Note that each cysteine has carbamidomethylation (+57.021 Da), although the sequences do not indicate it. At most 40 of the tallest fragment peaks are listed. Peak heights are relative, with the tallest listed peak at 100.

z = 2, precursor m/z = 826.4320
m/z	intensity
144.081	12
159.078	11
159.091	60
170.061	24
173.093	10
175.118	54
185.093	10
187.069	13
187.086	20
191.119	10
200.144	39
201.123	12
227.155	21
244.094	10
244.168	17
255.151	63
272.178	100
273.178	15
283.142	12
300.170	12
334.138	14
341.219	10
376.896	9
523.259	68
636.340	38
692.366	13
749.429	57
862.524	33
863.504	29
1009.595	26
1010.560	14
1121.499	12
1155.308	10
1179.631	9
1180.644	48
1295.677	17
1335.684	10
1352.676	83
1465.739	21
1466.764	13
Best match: WLGDGNFLLLGYQR
Confidence: 99%
Not ruled out: nothing close
Modifications: none
Molecular formula: C78H114N20O20
Intensity explained: 57%
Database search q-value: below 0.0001
Order not shown by the fragments: W1-L2, G5-N6, G11-Q13
Fragment ions: {"Imm-W": 159.091, "y1": 175.118, "a2": 272.178, "b2": 300.170, "y4": 523.259, "y5": 636.340, "y6": 749.429, "y7": 862.524, "y8": 1009.595, "y10": 1180.644, "y11": 1295.677, "y12-17": 1335.684, "y12": 1352.676}

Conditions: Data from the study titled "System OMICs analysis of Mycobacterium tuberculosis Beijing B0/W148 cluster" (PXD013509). The material is from Mycobacterium tuberculosis. Experimental condition: material: cells; medium: Middlebrook 7H9 with OADC; extract: whole-cell lysate, in-gel trypsin digest. The proteins were cleaved with trypsin. Spectra from Q Exactive.